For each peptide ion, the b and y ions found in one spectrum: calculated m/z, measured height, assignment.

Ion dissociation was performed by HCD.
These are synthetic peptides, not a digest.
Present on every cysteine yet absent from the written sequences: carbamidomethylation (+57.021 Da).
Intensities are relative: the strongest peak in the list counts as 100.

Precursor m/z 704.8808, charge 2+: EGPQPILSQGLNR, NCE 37
175.119,5 y1+; 187.071,2 b2+; 284.124,1 b3+; 289.162,2 y2+; 402.246,1 y3+; 412.183,2 b4+; 459.267,6 y4+; 499.293,3 y9++; 509.235,1 b5+; 587.326,5 y5+
611.849,1 y11++; 622.320,1 b6+; 674.358,25 y6+; 735.404,1 b7+; 787.442,28 y7+; 900.526,9 y8+; 997.579,100 y9+; 1125.637,3 y10+; 1222.690,1 y11+

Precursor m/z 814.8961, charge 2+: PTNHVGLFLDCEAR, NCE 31
175.119,8 y1+; 199.108,2 b2+; 246.156,9 y2+; 313.151,7 b3+; 375.199,1 y3+; 450.210,29 b4+; 535.229,24 y4+; 549.278,19 b5+; 606.299,3 b6+; 650.256,6 y5+
658.824,11 y11++; 715.846,6 y12++; 719.383,5 b7+; 763.340,9 y6+; 766.370,5 y13++; 866.452,1 b8+; 910.409,20 y7+; 979.536,1 b9+; 1023.493,10 y8+; 1080.514,100 y9+
1094.563,4 b10+; 1179.583,35 y10+; 1316.642,7 y11+; 1383.636,1 b12+; 1430.685,2 y12+; 1531.732,1 y13+

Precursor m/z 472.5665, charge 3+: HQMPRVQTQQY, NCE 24
182.081,41 y1+; 266.125,7 b2+; 310.140,5 y2+; 375.197,4 b6++; 397.165,3 b3+; 439.227,28 b7++; 489.751,32 b8++; 539.246,3 y4+; 553.780,100 b9++; 617.809,96 b10++
1106.552,2 b9+

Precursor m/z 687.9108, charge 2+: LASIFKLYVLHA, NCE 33
185.128,33 b2+; 227.114,100 y2+; 272.160,40 b3+; 340.198,26 y3+; 385.245,7 b4+; 422.258,6 y7++; 439.266,10 y4+; 495.792,11 y8++; 518.315,3 b9++; 532.313,8 b5+
552.334,4 y9++; 595.850,27 y10++; 602.330,20 y5+; 631.369,22 y11++; 643.387,9 b11++; 660.408,5 b6+; 715.414,25 y6+; 773.492,19 b7+; 843.509,28 y7+; 936.555,15 b8+
990.577,40 y8+; 1035.624,24 b9+; 1103.661,8 y9+; 1148.708,26 b10+; 1190.693,14 y10+

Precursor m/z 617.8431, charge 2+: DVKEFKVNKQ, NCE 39
147.076,100 y1+; 215.103,13 b2+; 275.171,50 y2+; 343.198,9 b3+; 382.227,3 y6++; 389.214,43 y3+; 472.240,49 b4+; 488.283,21 y4+; 510.795,28 y8++; 544.809,3 b9++
560.330,8 y9++; 616.378,25 y5+; 619.309,13 b5+; 747.404,16 b6+; 763.446,33 y6+; 846.472,7 b7+; 892.489,30 y7+; 960.515,5 b8+; 1020.584,12 y8+

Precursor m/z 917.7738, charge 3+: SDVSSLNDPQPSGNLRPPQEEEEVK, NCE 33
147.113,8 y1+; 203.066,16 b2+; 246.181,14 y2+; 302.135,21 b3+; 375.224,4 y3+; 389.167,10 b4+; 476.199,4 b5+; 504.266,6 y4+; 542.761,1 y9++; 589.283,3 b6+
620.812,1 y10++; 633.309,4 y5+; 677.354,2 y11++; 734.376,1 y12++; 762.352,2 y6+; 762.886,4 y13++; 806.402,4 y14++; 818.353,4 b8+; 854.929,73 y15++; 918.958,3 y16++
967.484,100 y17++; 1024.998,8 y18++; 1082.019,13 y19++; 1084.516,16 y9+; 1138.561,5 y20++; 1182.077,4 y21++; 1225.593,6 y22++; 1240.617,4 y10+; 1524.765,2 y13+; 1611.797,1 y14+
1708.850,13 y15+

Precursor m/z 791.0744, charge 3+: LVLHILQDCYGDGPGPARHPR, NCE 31
175.119,7 y1+; 213.160,14 b2+; 272.172,6 y2+; 326.244,2 b3+; 409.231,4 y3+; 463.303,17 b4+; 472.762,71 y9++; 576.387,9 b5+; 640.318,3 y12++; 689.471,2 b6+
720.333,20 y13++; 777.847,7 y14++; 791.390,100 b14++; 841.876,11 y15++; 898.418,43 y16++; 954.960,38 y17++; 1023.490,16 y18++; 1080.032,11 y19++

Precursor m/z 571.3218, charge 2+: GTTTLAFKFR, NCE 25
159.076,9 b2+; 175.119,9 y1+; 260.124,1 b3+; 322.187,16 y2+; 334.698,2 y5++; 361.172,10 b4+; 391.240,12 y6++; 441.763,34 y7++; 450.282,17 y3+; 474.256,8 b5+
492.287,75 y8++; 542.811,14 y9++; 545.293,7 b6+; 597.351,52 y4+; 668.388,100 y5+; 692.361,2 b7+; 781.472,37 y6+; 820.456,1 b8+; 882.520,24 y7+; 967.525,3 b9+
983.567,16 y8+

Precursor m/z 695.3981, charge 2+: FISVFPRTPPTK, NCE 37
147.113,12 y1+; 248.160,3 y2+; 261.160,44 b2+; 345.213,9 y3+; 348.192,25 b3+; 398.737,4 y7++; 442.266,29 y4+; 447.260,2 b4+; 472.272,7 y8++; 521.806,2 y9++
543.314,5 y5+; 565.322,7 y10++; 621.864,3 y11++; 699.415,5 y6+; 796.468,62 y7+; 847.482,4 b7+; 943.536,47 y8+; 948.530,4 b8+; 1042.604,18 y9+; 1129.636,100 y10+
1242.720,5 y11+; 1243.683,4 b11+

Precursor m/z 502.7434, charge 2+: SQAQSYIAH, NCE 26
156.077,12 y1+; 216.098,71 b2+; 227.114,14 y2+; 287.135,18 b3+; 340.198,7 y3+; 359.680,1 y6++; 395.198,1 y7++; 415.194,3 b4+; 459.227,2 y8++; 502.226,2 b5+
503.261,15 y4+; 590.293,31 y5+; 665.289,1 b6+; 718.352,22 y6+; 778.373,1 b7+; 789.389,100 y7+; 849.410,1 b8+

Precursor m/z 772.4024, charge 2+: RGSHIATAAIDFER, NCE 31
175.119,50 y1+; 304.162,5 y2+; 397.717,6 b8++; 433.236,10 b9++; 438.221,4 b4+; 451.230,100 y3+; 547.291,23 b11++; 566.257,4 y4+; 685.347,4 b13++; 723.390,4 b7+
750.378,26 y6+; 865.464,8 b9+; 922.463,7 y8+; 978.548,5 b10+; 993.500,15 y9+; 1093.575,76 b11+; 1106.584,8 y10+; 1369.686,17 b13+; 1387.696,13 y13+

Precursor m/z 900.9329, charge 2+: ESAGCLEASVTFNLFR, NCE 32
175.119,12 y1+; 217.082,4 b2+; 288.119,4 b3+; 322.187,11 y2+; 345.140,3 b4+; 435.271,7 y3+; 505.171,5 b5+; 549.314,11 y4+; 618.255,5 b6+; 696.383,17 y5+
747.298,1 b7+; 797.430,51 y6+; 896.499,27 y7+; 983.531,70 y8+; 1054.568,100 y9+; 1183.611,97 y10+; 1296.695,52 y11+; 1456.725,14 y12+; 1513.747,16 y13+; 1584.784,3 y14+